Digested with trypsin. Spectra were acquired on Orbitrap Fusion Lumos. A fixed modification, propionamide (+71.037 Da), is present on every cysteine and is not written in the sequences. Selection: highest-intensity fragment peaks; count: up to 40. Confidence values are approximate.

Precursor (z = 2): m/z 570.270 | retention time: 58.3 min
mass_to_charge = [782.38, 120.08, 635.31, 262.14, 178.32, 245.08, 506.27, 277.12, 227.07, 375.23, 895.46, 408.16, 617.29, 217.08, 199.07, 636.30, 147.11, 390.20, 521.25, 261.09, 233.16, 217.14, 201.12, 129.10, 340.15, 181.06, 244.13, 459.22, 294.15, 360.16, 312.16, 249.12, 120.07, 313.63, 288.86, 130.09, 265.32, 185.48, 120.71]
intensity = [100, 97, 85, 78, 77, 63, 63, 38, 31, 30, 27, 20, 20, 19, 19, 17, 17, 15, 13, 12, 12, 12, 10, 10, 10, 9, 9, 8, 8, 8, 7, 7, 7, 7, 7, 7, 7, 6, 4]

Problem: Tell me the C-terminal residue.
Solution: Lysine, symbol K.

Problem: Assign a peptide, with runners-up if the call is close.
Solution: EDLFEMIDK
Confidence: near certain

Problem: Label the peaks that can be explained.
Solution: y1 = 147.11, y2 = 262.14, y3 = 375.23, y4 = 506.27, y5 = 635.31, y6 = 782.38, y7 = 895.46, b2 = 245.08, y1-H2O = 129.10, y1-NH3 = 130.09, y2-H2O = 244.13, y5-H2O = 617.29, b2-H2O = 227.07, b3-H2O = 340.15, a2 = 217.08, int. FE-CO = 249.12, int. EM = 261.09, int. FE = 277.12, int. MID = 360.16, int. LFE = 390.20, int. FEM = 408.16, int. LFEM = 521.25, Imm-F = 120.08

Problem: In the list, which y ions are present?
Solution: y1, y2, y3, y4, y5, y6 and y7.